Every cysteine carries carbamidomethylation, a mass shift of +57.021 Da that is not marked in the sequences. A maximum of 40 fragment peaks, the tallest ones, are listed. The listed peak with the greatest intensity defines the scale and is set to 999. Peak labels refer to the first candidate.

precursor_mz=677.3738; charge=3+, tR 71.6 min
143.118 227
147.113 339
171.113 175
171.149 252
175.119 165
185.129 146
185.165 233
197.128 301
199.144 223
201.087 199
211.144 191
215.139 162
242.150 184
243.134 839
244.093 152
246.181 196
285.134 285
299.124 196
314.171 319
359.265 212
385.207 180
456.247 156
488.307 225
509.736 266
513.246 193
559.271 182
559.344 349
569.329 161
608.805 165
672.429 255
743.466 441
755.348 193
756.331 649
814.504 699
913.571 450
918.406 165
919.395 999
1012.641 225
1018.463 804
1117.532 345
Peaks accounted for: 147.11: y1 +K; 246.18: y2 +V; 359.27: y3 +L; 488.31: y4 +E; 559.34: y5 +A; 672.43: y6 +L; 743.47: y7 +A; 814.50: y8 +A; 913.57: y9 +V; 1012.64: y10 +V; 285.13: b2 +HF; 513.25: b4 +EV; 756.33: b7 +N(+0.98)AG; 919.40: b8 +Y; 1018.46: b9 +V; 509.74: b9^2+; 1117.53: b10 +V; 559.27: b10^2+; 608.81: b11^2+ +V; 143.12: internal VA-CO; 171.11: internal VA; 171.15: internal VV-CO; 185.13: internal AL; 199.14: internal VV; 201.09: internal AE; 215.14: internal EL-CO; 242.15: internal VAA; 243.13: internal EL; 244.09: internal N(+0.98)AG; 314.17: internal LAE; 385.21: internal ALAE
Assignment: HFEVN(+0.98)AGYVVVAALAELVK (confidence 90%)
Precursor mass error: +5.5 ppm; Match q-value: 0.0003; Protein: Pyruvate dehydrogenase E1 component (aceE, B6ELF6); Species: Aliivibrio salmonicida; Neutral mass: 2029.100 Da

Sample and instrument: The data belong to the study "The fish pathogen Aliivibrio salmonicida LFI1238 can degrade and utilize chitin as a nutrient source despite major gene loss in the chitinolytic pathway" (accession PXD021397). The sample is from Aliivibrio salmonicida LFI1238. Cultures in minimal medium with 1% beta-chitin harvested at mid-exponential phase; supernatant, pellet and chitin-bound fractions; BugBuster lysis, TCA precipitation, short SDS-gel cleanup, in-gel trypsin digestion, C18 ZipTip; label-free LC-MS/MS on Q Exactive. Proteolysis was carried out with trypsin. Fragment spectra were generated by HCD and measured on Q Exactive.